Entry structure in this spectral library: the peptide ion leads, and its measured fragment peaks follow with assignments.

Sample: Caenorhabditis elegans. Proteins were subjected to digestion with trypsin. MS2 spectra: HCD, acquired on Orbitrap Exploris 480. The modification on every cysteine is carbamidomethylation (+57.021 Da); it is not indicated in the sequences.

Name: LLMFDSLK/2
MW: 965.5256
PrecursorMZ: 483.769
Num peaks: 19
120.080 641 Imm-F
129.102 276 y1-H2O
147.112 274 y1
159.112 178
167.851 148
173.127 151 internal SL-CO
175.120 150
199.180 886 a2
201.123 796 internal SL
224.491 155
227.173 300 b2
229.117 179
347.234 142 y3
462.251 161 y4
466.560 171
609.311 217 y5
737.363 323
740.359 999 y6
853.416 489
Confidence: probable, 95%

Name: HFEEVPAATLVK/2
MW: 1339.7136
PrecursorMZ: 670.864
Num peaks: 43
120.080 87 Imm-F
129.101 432 y1-H2O
130.086 215 y1-NH3
136.075 138
138.064 127
147.099 80
147.111 479 y1
175.119 115
215.139 96 internal TL
246.180 386 y2
257.138 791 a2
285.132 999 b2
323.172 114
341.179 95 internal PAAT
359.263 129 y3
396.163 233 b3-H2O
403.046 96
414.172 131 b3
441.211 82 b8++
454.269 100
460.310 177 y4
482.725 194 b9-H2O++
491.734 197 b9++
543.213 222 b4
614.290 177 a5
642.285 746 b5
643.296 107
661.856 226 p-H2O++
699.438 751 y7
717.353 116
798.508 136 y8
801.281 98
881.407 227 b8
882.423 105
927.527 102
964.448 334 b9-H2O
982.455 328 b9
1056.591 723 y10
1077.521 196 b10-H2O
1095.548 157 b10
1096.529 145
1195.586 116
1203.664 397 y11
Confidence: secure, 99%

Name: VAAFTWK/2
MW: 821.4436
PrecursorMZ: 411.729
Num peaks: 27
120.080 999 Imm-F
120.422 102
129.101 181 y1-H2O
143.117 660 a2
147.112 278 y1
159.092 138 Imm-W
166.086 149
171.113 500 b2
175.118 173
185.164 201
187.143 131
191.118 133
197.127 189
215.142 119
224.058 105
225.361 109
244.484 112
249.121 233 internal FT
260.138 104
333.190 244 y2
394.187 106
434.237 264 y3
545.340 347
581.303 135 y4
652.344 616 y5
653.338 195
723.376 582 y6
Confidence: secure, 99%

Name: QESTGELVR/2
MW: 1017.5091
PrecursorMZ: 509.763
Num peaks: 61
127.938 41
129.065 46
129.102 153
130.086 51
137.085 36
143.081 99
147.112 95
158.092 43 y1-NH3
161.091 105 internal ST-CO
171.075 85 internal ST-H2O
175.118 300 y1
189.086 43 internal ST
195.075 91
212.103 140
213.048 55
213.086 115
227.103 43
230.075 82
230.112 164 a2
240.098 84 b2-H2O
241.081 163 b2-NH3
242.088 46
258.107 95 b2
274.187 103 y2
282.107 55
294.176 40
298.138 48
312.155 44
328.112 45 b3-NH3
331.234 54
332.359 39
343.098 41
363.198 87
370.686 132
371.186 153
387.270 177 y3
393.137 60
411.151 72
431.232 50
450.164 42
457.727 89
483.240 58
491.747 117
500.753 999 p-H2O++
516.312 86 y4
517.291 43
557.324 141
558.328 212
573.331 619 y5
575.316 53
643.311 203
658.384 43
659.375 65
674.380 284 y6
696.326 48
706.434 43
740.365 107
741.367 125
761.412 589 y7
770.416 50
890.460 114 y8
Confidence: secure, 99%